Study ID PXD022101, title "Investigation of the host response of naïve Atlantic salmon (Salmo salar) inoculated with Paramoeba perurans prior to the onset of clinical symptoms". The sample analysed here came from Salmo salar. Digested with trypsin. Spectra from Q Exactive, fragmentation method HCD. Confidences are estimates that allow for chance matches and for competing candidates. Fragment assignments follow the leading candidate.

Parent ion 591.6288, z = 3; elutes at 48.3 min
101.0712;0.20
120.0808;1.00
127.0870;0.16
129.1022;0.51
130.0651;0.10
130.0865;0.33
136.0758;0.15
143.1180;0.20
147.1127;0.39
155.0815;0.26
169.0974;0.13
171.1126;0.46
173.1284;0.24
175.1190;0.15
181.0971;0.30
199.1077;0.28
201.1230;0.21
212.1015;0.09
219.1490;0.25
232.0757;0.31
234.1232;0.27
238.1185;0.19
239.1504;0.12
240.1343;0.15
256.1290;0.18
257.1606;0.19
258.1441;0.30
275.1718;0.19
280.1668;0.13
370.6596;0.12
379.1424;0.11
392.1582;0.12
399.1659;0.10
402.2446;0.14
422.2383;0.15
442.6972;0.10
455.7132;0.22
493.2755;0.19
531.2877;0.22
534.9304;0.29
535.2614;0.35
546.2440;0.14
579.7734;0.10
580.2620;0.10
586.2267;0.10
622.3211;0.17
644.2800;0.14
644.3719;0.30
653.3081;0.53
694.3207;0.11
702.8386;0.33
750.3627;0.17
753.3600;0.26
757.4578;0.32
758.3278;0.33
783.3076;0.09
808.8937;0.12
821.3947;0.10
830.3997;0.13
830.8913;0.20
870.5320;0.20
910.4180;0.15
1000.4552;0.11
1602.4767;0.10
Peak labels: 147.11 [y1+] | 275.17 [y2+] | 422.24 [y3+] | 493.28 [y4+] | 622.32 [y5+] | 1000.46 [y8+] | 579.77 [y10++] | 653.31 [y11++] | 702.84 [y12++] | 753.36 [y13++] | 534.93 [y14+++] | 830.40 [y15++] | 171.11 [b2+] | 910.42 [b9+] | 129.10 [y1-H2O+] | 130.09 [y1-NH3+] | 257.16 [y2-H2O+] | 258.14 [y2-NH3+] | 694.32 [y12-NH3++] | 821.39 [y15-H2O++] | 143.12 [a2+] | 238.12 [int GPT-H2O] | 256.13 [int GPT] | 101.07 [immonium Q] | 120.08 [immonium F] | 535.26 [y14+++ isotope]
Putative peptide: LGPTVFSADIQEAFQK and a sodium ion in place of a proton (+21.982 Da), position not fixed by the fragments (fairly confident)
Source protein: Hemoglobin subunit beta (hbb, Q91473)
Taxon: Salmo salar